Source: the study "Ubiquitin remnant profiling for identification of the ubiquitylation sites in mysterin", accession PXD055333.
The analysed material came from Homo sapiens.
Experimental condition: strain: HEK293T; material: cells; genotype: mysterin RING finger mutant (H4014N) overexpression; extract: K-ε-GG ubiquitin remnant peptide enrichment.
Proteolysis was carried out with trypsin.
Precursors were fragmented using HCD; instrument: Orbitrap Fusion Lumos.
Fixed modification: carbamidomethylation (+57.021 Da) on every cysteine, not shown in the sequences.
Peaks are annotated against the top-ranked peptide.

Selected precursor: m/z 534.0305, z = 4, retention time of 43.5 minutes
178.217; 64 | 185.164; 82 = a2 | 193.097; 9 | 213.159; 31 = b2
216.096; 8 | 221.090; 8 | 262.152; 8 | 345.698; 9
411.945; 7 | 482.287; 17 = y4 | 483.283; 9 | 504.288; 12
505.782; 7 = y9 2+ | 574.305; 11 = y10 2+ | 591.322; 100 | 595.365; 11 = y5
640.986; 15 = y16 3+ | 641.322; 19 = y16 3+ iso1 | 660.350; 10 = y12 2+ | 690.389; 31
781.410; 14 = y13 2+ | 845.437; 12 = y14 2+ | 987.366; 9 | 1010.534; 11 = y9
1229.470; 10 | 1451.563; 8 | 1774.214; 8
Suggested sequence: VIACQK(gg)TAHDSNVLHVAR
Probability correct: 0.90
Bond coverage: 8 of 17; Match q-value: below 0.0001; Protein: WD repeat-containing protein 41 (WDR41, Q9HAD4); Protein positions: 314-331; Neutral mass: 2132.093 Da